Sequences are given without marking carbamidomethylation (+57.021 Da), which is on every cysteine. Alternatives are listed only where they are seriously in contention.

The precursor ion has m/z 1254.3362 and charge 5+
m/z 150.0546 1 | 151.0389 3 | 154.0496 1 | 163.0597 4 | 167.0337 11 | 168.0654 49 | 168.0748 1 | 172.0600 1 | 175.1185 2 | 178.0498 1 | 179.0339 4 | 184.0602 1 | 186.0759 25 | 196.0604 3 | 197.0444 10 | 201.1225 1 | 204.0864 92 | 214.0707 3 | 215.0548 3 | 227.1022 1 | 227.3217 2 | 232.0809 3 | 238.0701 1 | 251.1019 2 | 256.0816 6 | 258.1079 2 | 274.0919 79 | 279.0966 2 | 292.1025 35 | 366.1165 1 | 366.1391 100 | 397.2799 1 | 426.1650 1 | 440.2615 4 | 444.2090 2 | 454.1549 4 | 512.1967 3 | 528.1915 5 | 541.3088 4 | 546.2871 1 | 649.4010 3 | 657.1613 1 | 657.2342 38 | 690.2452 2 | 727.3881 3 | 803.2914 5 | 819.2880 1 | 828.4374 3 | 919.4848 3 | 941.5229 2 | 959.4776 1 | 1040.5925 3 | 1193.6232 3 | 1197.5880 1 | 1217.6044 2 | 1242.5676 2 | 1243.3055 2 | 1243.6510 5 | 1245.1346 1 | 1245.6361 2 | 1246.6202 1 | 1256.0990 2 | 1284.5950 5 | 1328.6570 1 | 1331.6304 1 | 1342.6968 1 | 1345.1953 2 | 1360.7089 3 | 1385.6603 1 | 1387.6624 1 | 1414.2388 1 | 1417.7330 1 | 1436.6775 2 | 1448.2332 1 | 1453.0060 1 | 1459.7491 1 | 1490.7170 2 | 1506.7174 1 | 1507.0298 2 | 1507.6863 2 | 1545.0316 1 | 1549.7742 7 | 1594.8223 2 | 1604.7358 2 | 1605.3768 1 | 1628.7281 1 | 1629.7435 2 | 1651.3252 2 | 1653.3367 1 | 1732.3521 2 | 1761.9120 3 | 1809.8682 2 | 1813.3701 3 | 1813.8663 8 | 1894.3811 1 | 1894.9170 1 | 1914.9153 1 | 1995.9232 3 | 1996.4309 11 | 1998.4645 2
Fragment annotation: none
Leading candidate: unidentified
Measured neutral mass: 6266.645 Da

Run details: Protease for the digest: trypsin. Frag. method: HCD.